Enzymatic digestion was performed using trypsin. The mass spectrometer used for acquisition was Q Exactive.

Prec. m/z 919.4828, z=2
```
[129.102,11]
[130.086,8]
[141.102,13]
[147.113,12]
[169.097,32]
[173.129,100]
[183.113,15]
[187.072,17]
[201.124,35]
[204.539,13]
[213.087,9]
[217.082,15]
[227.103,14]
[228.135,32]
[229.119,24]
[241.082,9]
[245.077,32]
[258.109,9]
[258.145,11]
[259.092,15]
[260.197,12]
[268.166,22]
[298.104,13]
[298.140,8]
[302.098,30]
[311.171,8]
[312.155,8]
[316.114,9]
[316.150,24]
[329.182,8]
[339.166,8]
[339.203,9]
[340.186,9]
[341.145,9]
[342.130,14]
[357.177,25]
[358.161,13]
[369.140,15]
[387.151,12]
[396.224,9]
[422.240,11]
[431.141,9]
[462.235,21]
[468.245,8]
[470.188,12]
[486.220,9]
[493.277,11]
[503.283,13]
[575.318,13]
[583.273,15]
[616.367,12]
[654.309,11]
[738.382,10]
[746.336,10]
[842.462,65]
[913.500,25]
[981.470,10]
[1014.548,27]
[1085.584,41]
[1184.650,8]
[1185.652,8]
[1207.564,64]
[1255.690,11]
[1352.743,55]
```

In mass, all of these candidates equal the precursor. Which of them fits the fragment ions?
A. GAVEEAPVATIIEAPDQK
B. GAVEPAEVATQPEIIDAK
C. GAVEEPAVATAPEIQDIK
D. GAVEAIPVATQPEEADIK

C
b and y ions with a match: 10 for A, 8 for B, 16 for C and 4 for D.

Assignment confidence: 99%
Peak annotations:
* 842.462 = y(7)
* 1352.743 = y(13)
* 1085.584 = y(10)
* 228.135 = b(3)
* 1014.548 = y(9)
* 357.177 = b(4)
* 913.500 = y(8)
* 268.166 = internal PAV
* 583.273 = b(6)
* 358.161 = internal VEE
* 503.283 = y(4)
* 147.113 = y(1)
* 616.367 = y(5)
* 260.197 = y(2)
* 654.309 = b(7)
* 1255.690 = y(12)
* 129.102 = y(1)-H2O
* 486.220 = b(5)
* 339.203 = internal PAVA
* 340.186 = internal PEI
* 339.166 = b(4)-H2O
* 130.086 = y(1)-NH3
* 1185.652 = y(11) isotope
* 1184.650 = y(11)
* 329.182 = a(4)
* 298.140 = internal EPA
* 468.245 = internal PEIQ